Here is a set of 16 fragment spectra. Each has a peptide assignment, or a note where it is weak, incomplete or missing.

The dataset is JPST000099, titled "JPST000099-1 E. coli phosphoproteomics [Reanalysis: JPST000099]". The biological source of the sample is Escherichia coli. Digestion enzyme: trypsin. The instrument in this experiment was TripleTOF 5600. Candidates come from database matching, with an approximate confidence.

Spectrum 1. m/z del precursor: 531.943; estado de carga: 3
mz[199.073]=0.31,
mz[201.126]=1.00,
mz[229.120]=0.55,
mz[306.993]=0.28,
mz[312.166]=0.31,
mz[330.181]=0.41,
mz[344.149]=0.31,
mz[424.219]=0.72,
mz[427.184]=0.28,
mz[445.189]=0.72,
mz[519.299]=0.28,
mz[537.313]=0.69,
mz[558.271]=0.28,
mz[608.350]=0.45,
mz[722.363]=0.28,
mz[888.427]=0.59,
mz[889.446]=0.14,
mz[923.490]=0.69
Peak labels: 201.126 -> a2; 229.120 -> b2; 344.149 -> b3; 424.219 -> y3; 427.184 -> b4-H2O; 445.189 -> b4; 519.299 -> y4-H2O; 537.313 -> y4; 558.271 -> b5; 608.350 -> y5
Candidate sequences: {"DIDTLISNNALW[Trp->Kynurenin]SK": "high"}
Chemical formula: C69H112N18O25
Order taken from the database: D1-I2, I6-N9, W12-K14

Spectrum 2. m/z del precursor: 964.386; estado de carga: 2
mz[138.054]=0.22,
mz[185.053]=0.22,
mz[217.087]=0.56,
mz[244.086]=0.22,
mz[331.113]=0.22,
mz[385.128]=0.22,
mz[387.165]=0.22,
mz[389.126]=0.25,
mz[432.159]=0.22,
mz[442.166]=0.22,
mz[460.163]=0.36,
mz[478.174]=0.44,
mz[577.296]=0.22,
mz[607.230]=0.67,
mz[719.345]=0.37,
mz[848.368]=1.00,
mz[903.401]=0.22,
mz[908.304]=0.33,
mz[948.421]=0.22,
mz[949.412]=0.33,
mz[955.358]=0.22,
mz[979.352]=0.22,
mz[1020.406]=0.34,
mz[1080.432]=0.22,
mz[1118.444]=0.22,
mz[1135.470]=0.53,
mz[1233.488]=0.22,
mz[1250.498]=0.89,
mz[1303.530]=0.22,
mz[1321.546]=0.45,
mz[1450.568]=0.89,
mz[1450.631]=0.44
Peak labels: 387.165 -> b3; 389.126 -> y4-H2O; 460.163 -> y5-H2O; 478.174 -> y5; 607.230 -> y6; 848.368 -> b7; 908.304 -> y9; 949.412 -> b8; 955.358 -> p-H2O++; 979.352 -> y10; 1118.444 -> b10-NH3; 1135.470 -> b10; 1233.488 -> b11-NH3; 1250.498 -> b11; 1303.530 -> b12-H2O; 1321.546 -> b12; 1450.568 -> b13
Candidate sequences: {"RDDFANETADDAEAGDSE": "high"}
Chemical formula: C75H110N22O38
Order taken from the database: R1-D3, F4-E7, A14-E18

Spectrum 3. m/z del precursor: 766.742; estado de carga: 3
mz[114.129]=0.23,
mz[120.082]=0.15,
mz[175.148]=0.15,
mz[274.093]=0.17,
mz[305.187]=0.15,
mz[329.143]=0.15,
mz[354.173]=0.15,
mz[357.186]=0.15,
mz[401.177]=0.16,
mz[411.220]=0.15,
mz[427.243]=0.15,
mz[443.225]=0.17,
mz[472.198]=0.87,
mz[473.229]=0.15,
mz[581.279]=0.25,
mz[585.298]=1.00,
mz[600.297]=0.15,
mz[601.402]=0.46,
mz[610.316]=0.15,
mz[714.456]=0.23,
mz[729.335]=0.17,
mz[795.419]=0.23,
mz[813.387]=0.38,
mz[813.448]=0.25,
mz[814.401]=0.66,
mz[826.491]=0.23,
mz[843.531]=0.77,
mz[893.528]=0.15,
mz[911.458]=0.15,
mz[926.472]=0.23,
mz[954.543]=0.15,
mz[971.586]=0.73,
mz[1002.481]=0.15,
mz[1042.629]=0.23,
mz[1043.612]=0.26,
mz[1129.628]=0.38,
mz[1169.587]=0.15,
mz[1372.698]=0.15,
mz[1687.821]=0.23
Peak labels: 175.148 -> y1; 472.198 -> b4; 585.298 -> b5; 601.402 -> y5; 813.387 -> b7; 826.491 -> y7-NH3; 843.531 -> y7; 926.472 -> b8; 954.543 -> y8-NH3; 971.586 -> y8; 1042.629 -> y9; 1129.628 -> y10; 1169.587 -> b11
Candidate sequences: {"[Dimethyl]-ADEQILDIGDASAQELAEILK[Dimethyl]": "low"}

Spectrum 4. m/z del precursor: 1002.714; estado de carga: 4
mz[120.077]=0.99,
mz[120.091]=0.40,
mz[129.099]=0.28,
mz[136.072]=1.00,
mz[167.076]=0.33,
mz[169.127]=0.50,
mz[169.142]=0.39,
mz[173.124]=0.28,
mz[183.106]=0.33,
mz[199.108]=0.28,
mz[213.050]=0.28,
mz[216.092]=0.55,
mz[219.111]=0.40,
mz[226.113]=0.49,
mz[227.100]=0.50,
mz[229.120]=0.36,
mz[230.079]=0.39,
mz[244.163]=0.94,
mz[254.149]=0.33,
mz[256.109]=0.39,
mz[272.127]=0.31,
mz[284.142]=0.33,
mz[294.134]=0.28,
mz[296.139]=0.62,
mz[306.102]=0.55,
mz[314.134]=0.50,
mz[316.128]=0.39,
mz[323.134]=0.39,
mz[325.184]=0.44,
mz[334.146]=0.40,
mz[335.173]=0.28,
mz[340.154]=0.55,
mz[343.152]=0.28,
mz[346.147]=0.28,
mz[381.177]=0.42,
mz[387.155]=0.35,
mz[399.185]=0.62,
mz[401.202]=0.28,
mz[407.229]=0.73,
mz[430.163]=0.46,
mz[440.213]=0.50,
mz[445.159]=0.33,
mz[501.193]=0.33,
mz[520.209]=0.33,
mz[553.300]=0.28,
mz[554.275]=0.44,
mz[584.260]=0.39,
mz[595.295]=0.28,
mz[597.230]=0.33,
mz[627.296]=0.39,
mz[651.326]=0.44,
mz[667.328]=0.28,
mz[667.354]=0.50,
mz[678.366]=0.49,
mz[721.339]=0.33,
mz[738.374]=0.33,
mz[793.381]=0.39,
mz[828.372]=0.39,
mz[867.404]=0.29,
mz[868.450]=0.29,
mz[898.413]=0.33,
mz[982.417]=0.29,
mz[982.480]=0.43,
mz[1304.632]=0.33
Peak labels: 136.072 -> immonium Y; 244.163 -> y2; 323.134 -> b3-NH3; 340.154 -> b3; 407.229 -> y3; 595.295 -> y11-H2O++; 667.328 -> b6; 721.339 -> b7-NH3; 738.374 -> b7; 793.381 -> y7; 867.404 -> b8; 1304.632 -> y12
Candidate sequences: {"NPQVDIAEDNAFFPSEYSLSQYTSPVSDLDGVDYPK": "low"}

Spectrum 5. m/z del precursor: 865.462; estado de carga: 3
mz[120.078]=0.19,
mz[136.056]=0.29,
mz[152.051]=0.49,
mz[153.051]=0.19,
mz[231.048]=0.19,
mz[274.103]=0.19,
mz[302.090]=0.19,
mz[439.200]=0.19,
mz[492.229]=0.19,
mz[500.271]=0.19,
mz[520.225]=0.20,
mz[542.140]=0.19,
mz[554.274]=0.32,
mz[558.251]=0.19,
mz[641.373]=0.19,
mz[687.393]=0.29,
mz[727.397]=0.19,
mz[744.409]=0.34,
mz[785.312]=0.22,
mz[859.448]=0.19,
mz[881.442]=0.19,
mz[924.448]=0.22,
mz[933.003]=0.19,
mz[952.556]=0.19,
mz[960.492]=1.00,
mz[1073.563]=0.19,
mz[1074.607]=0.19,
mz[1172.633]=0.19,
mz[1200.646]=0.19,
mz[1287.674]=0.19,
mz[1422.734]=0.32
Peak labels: 274.103 -> a3; 687.393 -> y6; 727.397 -> y7-NH3; 744.409 -> y7; 859.448 -> p-H2O+++; 960.492 -> y9; 1073.563 -> y10; 1172.633 -> y11; 1287.674 -> y12; 1422.734 -> b13
Candidate sequences: {"DDAIIILDPVNQDVITDGLNN[Deamidated]GIR": "low", "DDAIIILDPVNQDVITDGLN[Deamidated]NGIR": "very low"}

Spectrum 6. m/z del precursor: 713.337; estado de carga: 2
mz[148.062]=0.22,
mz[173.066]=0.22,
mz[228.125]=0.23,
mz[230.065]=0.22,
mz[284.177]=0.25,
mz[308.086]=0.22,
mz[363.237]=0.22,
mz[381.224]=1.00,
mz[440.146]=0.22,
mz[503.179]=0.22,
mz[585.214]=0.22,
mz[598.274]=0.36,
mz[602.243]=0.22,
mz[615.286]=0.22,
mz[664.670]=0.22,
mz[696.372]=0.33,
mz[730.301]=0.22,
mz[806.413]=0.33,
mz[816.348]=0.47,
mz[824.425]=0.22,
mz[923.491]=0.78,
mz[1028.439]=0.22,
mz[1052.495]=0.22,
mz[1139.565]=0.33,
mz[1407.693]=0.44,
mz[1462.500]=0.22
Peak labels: 284.177 -> y2; 381.224 -> y3; 503.179 -> b5; 585.214 -> b6-NH3; 602.243 -> b6; 696.372 -> y6; 730.301 -> b7; 806.413 -> y7-H2O; 824.425 -> y7; 923.491 -> y8; 1139.565 -> y10
Candidate sequences: {"NN[Deamidated]GSEVQSLDPHK": "moderate", "N[Deamidated]NGSEVQSLDPHK": "very low"}

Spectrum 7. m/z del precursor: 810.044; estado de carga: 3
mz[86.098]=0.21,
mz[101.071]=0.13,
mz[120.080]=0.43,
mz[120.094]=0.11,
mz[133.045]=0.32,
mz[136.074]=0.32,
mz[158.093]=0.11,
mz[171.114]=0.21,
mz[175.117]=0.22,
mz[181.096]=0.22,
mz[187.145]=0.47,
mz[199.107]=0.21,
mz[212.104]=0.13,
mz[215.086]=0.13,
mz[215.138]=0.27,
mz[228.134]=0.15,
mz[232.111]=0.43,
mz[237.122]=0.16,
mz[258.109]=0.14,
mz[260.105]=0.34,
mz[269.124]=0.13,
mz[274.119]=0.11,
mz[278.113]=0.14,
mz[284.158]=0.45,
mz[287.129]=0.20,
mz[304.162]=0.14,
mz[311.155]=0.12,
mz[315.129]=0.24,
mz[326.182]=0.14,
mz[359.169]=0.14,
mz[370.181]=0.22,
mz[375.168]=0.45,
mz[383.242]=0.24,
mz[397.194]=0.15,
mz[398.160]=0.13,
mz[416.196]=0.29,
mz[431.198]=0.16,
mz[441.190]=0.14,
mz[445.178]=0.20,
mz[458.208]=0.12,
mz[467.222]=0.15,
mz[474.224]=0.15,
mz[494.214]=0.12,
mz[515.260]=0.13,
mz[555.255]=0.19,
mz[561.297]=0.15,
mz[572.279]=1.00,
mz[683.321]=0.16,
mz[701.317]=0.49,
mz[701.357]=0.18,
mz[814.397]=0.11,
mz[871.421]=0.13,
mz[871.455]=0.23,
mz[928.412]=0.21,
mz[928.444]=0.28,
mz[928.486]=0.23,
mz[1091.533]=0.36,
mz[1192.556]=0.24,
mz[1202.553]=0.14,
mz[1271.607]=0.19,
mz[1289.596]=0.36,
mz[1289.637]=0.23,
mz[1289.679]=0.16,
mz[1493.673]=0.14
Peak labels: 86.098 -> immonium L/I; 101.071 -> immonium Q; 120.080 -> immonium F; 136.074 -> immonium Y; 158.093 -> y1-NH3; 175.117 -> y1; 187.145 -> a2; 215.138 -> b2; 228.134 -> internal GGL; 260.105 -> internal GAM; 278.113 -> internal YGG; 304.162 -> y2; 315.129 -> internal EGGA; 375.168 -> b3; 701.357 -> b6; 928.412 -> y17++; 1091.533 -> b9; 1271.607 -> b11-H2O; 1289.637 -> b11
Candidate sequences: {"TLC[Carbamidomethyl]VVQE[Carbamidomethyl]GFPTYGGLEGGAMER": "very low", "TLC[Carbamidomethyl]VVQEGFPTYGGLE[Carbamidomethyl]GGAMER": "very low"}

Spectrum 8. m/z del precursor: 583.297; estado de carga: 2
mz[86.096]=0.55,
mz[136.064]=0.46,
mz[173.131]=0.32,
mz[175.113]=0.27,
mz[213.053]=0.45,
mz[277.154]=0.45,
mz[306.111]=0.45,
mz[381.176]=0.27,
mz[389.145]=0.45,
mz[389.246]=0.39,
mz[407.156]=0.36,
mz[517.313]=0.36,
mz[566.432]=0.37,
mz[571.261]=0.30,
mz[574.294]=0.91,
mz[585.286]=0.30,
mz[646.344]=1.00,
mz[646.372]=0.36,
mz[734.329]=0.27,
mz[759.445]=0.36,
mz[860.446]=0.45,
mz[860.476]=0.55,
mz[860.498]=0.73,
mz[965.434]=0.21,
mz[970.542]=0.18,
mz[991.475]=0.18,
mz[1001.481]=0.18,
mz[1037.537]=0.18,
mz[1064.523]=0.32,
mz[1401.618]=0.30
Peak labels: 86.096 -> immonium L/I; 306.111 -> b2; 389.145 -> b3-H2O; 389.246 -> y3; 407.156 -> b3; 517.313 -> y4; 574.294 -> p-H2O++; 646.344 -> y5; 759.445 -> y6; 860.476 -> y7; 991.475 -> b8
Candidate sequences: {"DW[Trp->Kynurenin]TIEQITR": "high"}
Chemical formula: C50H80N14O18
Order taken from the database: D1-W2, I7-T8

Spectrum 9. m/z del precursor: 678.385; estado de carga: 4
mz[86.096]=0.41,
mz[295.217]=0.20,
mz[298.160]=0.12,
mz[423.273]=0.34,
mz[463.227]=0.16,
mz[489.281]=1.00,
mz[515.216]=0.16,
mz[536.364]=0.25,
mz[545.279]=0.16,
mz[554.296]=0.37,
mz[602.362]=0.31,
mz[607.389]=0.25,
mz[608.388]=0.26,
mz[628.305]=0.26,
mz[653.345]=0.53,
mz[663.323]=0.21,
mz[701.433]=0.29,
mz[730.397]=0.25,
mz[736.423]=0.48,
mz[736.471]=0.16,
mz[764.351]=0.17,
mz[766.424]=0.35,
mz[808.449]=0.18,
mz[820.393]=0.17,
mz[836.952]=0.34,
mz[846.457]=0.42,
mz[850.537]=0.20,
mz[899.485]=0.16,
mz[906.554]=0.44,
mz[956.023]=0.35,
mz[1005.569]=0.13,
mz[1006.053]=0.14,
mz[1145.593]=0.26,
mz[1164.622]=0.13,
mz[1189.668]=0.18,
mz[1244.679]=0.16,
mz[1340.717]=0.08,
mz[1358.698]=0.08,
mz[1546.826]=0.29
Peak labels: 86.096 -> immonium L/I; 489.281 -> y5; 602.362 -> y6; 653.345 -> b6; 701.433 -> y7; 766.424 -> b7; 899.485 -> b17++; 956.023 -> b18++
Candidate sequences: {"[Dimethyl]-GLPEEVIPDLAEHLQAGIVVLGTVGR": "low"}

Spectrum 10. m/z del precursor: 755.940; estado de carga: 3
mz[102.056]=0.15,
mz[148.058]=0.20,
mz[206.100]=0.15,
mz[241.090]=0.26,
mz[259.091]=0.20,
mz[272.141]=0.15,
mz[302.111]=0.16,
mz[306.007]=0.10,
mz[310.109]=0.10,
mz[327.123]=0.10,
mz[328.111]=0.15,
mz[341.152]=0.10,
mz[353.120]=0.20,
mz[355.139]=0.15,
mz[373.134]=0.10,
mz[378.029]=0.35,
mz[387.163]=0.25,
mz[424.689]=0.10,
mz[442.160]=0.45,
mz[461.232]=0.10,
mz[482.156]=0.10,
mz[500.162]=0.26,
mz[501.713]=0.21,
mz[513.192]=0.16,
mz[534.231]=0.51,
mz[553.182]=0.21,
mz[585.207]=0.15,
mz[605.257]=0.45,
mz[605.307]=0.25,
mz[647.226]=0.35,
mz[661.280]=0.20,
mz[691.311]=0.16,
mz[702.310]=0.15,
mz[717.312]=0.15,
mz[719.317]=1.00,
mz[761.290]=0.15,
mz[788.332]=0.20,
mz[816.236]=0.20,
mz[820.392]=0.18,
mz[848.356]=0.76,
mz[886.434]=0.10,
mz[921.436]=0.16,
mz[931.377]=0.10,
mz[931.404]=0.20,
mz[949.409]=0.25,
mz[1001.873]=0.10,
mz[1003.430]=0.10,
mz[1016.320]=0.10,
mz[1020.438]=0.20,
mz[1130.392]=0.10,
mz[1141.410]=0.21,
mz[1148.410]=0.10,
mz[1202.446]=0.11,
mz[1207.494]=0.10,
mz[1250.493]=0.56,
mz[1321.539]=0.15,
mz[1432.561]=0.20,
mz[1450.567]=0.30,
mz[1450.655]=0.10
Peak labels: 102.056 -> immonium E; 148.058 -> y1; 259.091 -> y2-H2O; 272.141 -> b2; 373.134 -> internal ADDA; 387.163 -> b3; 424.689 -> b7++; 501.713 -> b9-H2O++; 534.231 -> b4; 605.257 -> b5; 647.226 -> y6-H3PO4; 661.280 -> b12++; 719.317 -> b6; 816.236 -> y7; 848.356 -> b7; 931.377 -> b8-H2O; 949.409 -> b8; 1003.430 -> b9-NH3; 1016.320 -> y9; 1020.438 -> b9; 1148.410 -> y11-H3PO4; 1250.493 -> b11; 1321.539 -> b12; 1432.561 -> b13-H2O; 1450.567 -> b13
Candidate sequences: {"RDDFANETADDAEAGDS[Phospho]EEE": "very high"}
Chemical formula: C85H125N24O47P
Order taken from the database: R1-D2, A14-E19

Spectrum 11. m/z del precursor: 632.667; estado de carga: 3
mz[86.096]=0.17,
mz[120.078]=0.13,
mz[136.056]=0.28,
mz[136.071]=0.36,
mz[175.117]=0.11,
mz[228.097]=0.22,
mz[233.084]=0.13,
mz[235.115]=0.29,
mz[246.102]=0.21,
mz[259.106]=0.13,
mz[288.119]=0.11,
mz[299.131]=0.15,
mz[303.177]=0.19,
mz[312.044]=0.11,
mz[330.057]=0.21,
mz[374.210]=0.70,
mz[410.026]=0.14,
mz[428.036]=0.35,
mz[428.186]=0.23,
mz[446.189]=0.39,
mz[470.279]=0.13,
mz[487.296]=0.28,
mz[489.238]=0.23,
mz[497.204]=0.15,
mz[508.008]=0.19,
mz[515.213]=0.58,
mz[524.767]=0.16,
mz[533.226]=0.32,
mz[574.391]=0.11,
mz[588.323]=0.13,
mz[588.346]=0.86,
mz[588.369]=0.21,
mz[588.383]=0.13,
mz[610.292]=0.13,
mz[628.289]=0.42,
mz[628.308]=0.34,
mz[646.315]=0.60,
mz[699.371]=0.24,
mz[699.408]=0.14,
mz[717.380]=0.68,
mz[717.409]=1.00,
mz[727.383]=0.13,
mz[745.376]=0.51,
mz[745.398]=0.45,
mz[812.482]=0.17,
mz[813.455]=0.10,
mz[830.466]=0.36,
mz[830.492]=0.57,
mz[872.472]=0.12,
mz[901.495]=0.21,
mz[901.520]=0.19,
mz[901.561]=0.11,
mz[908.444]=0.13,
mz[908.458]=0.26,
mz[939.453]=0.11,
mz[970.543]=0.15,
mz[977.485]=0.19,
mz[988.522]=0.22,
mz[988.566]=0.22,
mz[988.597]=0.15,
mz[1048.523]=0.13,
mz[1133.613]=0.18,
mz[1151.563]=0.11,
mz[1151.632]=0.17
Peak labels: 86.096 -> immonium L/I; 175.117 -> y1; 228.097 -> b2-H2O; 288.119 -> internal AES; 299.131 -> b3-H2O; 303.177 -> y2; 374.210 -> y3; 446.189 -> b4; 470.279 -> y4-NH3; 487.296 -> y4; 515.213 -> b5-H2O; 533.226 -> b5; 588.346 -> y5; 628.289 -> b6-H2O; 646.315 -> b6; 699.371 -> y6-H2O; 717.380 -> y6; 745.376 -> b7; 813.455 -> y7-NH3; 830.466 -> y7; 901.520 -> y8; 908.444 -> b8; 970.543 -> y9-H2O; 1133.613 -> y10-H2O
Candidate sequences: {"[Carbamidomethyl]-STAESIVYSALETLAQR": "moderate"}

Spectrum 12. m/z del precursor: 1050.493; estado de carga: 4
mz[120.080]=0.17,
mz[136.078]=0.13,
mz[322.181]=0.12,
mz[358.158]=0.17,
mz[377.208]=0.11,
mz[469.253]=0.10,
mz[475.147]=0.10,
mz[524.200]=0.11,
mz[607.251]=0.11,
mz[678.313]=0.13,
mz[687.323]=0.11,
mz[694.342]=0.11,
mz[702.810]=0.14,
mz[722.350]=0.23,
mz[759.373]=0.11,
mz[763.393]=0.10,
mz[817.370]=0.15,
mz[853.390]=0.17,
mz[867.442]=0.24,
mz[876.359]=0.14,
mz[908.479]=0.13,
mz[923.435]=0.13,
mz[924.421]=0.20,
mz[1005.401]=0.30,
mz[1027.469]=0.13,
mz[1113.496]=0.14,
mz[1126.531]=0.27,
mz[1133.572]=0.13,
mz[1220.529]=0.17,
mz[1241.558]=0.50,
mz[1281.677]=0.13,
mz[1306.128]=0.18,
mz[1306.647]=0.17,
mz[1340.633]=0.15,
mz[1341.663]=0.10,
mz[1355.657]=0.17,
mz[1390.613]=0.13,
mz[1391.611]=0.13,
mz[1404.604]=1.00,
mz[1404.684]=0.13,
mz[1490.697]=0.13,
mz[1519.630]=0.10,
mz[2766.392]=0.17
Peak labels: 120.080 -> immonium F; 136.078 -> immonium Y; 876.359 -> b7; 908.479 -> y8; 923.435 -> y16++; 1005.401 -> b8; 1306.128 -> y23++; 1355.657 -> y24++; 1390.613 -> b12; 1391.611 -> b12 13C
Candidate sequences: {"RMIEAC[Carbamidomethyl]DENTIGVVPTFGVTYTGN[Deamidated]YEFPQPLHDALDK": "very low", "RMIEAC[Carbamidomethyl]DENTIGVVPTFGVTYTGNYEFPQ[Deamidated]PLHDALDK": "very low"}

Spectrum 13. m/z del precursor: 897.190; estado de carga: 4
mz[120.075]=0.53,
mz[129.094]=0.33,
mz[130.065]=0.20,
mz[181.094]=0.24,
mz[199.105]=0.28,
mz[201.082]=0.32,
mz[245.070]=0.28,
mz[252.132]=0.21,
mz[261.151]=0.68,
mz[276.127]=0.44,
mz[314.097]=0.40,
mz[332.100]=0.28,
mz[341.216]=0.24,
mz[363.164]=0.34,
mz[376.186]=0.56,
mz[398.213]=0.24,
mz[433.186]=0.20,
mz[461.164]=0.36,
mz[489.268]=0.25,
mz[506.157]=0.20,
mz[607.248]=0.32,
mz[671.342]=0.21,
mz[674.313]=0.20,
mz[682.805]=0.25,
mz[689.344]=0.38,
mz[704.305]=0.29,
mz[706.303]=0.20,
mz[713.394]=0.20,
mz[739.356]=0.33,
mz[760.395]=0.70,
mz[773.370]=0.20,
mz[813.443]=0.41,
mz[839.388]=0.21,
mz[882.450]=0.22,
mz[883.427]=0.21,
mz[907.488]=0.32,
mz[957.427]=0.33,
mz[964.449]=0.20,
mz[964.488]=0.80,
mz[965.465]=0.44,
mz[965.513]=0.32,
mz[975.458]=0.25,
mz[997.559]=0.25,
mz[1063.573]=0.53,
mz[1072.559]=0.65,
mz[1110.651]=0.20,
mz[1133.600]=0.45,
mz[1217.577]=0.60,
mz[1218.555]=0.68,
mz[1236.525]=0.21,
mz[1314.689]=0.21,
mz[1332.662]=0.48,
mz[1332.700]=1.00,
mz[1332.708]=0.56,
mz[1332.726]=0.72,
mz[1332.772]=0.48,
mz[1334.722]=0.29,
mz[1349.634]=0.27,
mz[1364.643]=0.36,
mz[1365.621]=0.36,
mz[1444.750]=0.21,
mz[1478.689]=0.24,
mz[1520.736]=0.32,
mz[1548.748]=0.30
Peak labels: 376.186 -> y3; 398.213 -> b7-H2O++; 489.268 -> y4; 506.157 -> internal TC[Carbamidomethyl]ED; 671.342 -> y6-H2O; 682.805 -> b11++; 689.344 -> y6; 739.356 -> b12++; 760.395 -> y7; 813.443 -> b7; 964.488 -> y9; 1217.577 -> b21-H2O++; 1314.689 -> y13-H2O; 1332.662 -> y13; 1520.736 -> a13; 1548.748 -> b13
Candidate sequences: {"KPVNSWTC[Carbamidomethyl]EDFLAVDESFQPTAVGFAEALNN[Deamidated]K": "moderate", "KPVNSWTC[Carbamidomethyl]EDFLAVDESFQPTAVGFAEALN[Deamidated]NK": "very low"}

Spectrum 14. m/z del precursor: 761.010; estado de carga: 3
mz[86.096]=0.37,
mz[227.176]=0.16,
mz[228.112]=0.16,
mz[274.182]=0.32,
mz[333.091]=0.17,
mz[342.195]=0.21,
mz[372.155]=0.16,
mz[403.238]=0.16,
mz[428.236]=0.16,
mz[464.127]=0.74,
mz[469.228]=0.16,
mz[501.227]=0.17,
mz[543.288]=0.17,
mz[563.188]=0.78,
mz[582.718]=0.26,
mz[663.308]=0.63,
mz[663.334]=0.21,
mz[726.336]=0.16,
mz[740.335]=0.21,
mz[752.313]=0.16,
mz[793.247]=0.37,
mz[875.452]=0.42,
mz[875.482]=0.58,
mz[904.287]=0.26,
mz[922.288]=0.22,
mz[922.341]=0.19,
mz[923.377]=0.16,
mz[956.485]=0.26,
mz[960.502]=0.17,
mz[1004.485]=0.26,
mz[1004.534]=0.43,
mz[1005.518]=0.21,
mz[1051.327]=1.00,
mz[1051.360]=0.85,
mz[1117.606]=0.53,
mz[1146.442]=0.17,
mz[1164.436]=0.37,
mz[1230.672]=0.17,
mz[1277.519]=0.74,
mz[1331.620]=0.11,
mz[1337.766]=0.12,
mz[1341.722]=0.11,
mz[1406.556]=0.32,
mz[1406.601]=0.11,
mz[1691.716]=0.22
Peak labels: 86.096 -> immonium L/I; 227.176 -> internal LL; 333.091 -> b2; 464.127 -> b3; 563.188 -> b4; 663.308 -> y5; 793.247 -> b6; 875.452 -> y7; 904.287 -> b7-H2O; 922.288 -> b7; 1051.327 -> b8; 1117.606 -> y9; 1164.436 -> b9; 1230.672 -> y10; 1277.519 -> b10; 1341.722 -> y11-H2O; 1406.556 -> b11
Candidate sequences: {"[Carbamidomethyl]-C[Carbamidomethyl]DMVDDEELLELVEMEVR": "moderate"}

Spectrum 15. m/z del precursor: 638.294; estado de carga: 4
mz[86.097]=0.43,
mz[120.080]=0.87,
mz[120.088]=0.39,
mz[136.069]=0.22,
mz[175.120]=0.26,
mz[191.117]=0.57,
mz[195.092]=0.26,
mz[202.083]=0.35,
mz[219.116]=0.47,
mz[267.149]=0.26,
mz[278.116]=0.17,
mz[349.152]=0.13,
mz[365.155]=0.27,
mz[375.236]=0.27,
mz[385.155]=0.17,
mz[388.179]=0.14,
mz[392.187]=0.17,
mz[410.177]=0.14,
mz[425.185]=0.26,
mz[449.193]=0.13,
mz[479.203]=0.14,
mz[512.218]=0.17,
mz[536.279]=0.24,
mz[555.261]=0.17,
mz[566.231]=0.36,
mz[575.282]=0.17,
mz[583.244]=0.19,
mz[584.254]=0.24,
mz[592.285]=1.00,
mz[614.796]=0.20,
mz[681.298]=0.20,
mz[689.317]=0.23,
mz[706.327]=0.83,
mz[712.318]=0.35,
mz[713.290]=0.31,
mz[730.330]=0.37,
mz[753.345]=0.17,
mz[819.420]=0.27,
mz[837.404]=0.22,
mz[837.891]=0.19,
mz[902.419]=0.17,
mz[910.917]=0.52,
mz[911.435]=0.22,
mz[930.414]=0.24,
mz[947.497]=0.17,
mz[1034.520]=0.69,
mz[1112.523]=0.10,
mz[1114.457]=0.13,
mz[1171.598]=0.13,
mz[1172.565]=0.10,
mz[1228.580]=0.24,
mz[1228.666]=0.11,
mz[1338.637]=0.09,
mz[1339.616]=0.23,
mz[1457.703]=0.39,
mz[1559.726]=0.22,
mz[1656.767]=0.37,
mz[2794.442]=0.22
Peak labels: 86.097 -> immonium L/I; 120.080 -> immonium F; 175.120 -> y1; 191.117 -> a2; 202.083 -> internal SN; 219.116 -> b2; 278.116 -> internal NY; 349.152 -> internal FSN; 375.236 -> y3; 410.177 -> internal QGHS; 425.185 -> internal NYF; 512.218 -> internal FSNY; 555.261 -> a5; 566.231 -> b5-NH3; 583.244 -> b5; 592.285 -> y5; 614.796 -> y11++; 706.327 -> y6; 712.318 -> b6-H2O; 713.290 -> b6-NH3; 730.330 -> b6; 819.420 -> y7; 902.419 -> y16-NH3++; 910.917 -> y16++; 1034.520 -> y9; 1228.580 -> y11; 1338.637 -> y12-H2O; 1339.616 -> y12-NH3; 1457.703 -> y13; 1656.767 -> y15-NH3
Candidate sequences: {"AFSNYFFDTTQGHSQINGC[Carbamidomethyl]TVR": "very high"}
Chemical formula: C111H160N32O36S
Order taken from the database: A1-F2, S3-Y5, F7-T9, T10-Q11, G12-H13, S14-Q15, G18-C19, T20-V21

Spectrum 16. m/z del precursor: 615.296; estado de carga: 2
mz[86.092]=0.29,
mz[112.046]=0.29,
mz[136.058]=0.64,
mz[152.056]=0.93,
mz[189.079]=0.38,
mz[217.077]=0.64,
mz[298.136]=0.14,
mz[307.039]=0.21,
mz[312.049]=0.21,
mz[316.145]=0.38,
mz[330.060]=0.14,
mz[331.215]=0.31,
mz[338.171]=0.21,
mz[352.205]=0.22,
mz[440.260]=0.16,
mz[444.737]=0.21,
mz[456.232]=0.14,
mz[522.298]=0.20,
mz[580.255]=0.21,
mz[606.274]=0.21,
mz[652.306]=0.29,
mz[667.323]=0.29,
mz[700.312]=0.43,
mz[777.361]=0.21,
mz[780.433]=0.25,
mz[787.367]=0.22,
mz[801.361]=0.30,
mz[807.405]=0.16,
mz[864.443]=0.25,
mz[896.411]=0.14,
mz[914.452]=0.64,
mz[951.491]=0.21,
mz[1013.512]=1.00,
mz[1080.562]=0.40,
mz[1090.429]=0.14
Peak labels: 298.136 -> b3-H2O; 316.145 -> b3; 700.312 -> y6; 780.433 -> b7; 801.361 -> y7; 914.452 -> y8; 951.491 -> b9; 1013.512 -> y9
Candidate sequences: {"SEVLTHIGNEM": "very high"}
Chemical formula: C51H84N14O19S
Order taken from the database: S1-E2, H6-I7, G8-N9, E10-M11